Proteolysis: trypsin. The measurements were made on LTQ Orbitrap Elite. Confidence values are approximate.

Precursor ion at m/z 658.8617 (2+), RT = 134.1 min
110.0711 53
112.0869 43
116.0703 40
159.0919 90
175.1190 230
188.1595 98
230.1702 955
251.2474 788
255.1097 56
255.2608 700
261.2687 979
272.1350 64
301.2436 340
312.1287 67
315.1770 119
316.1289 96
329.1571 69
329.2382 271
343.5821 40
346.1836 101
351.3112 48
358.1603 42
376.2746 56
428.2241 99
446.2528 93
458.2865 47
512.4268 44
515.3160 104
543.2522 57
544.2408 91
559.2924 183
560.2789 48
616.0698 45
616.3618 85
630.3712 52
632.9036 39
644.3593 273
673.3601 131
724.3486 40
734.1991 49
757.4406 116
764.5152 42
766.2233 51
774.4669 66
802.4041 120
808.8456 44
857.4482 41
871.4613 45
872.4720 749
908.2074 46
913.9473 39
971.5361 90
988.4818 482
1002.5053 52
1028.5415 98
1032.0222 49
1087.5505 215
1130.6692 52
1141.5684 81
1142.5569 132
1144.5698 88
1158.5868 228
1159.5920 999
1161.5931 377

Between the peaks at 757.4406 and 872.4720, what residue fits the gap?
Here the gap is 115.0314, a match for aspartate (D) with its residue mass of 115.0269.

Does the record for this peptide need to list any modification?
Yes. Modification entry: a TMT 6/10/11-plex tag on the N-terminus.

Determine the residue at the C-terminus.
It is arginine (R).

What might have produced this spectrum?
{"(tmt)-VWELDVGNR": "secure"}

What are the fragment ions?
112.0869  R-NH3 immonium
159.0919  W immonium
175.1190  y1
230.1702  intact tag
272.1350  y2-NH3
301.2436  a1
329.1571  y3-NH3
329.2382  b1
346.1836  y3
358.1603  internal ELD
428.2241  y4-NH3
515.3160  b2
543.2522  y5-NH3
544.2408  internal WELD
560.2789  y5
616.3618  a3
644.3593  b3
673.3601  y6
757.4406  b4
802.4041  y7
872.4720  b5
971.5361  b6
988.4818  y8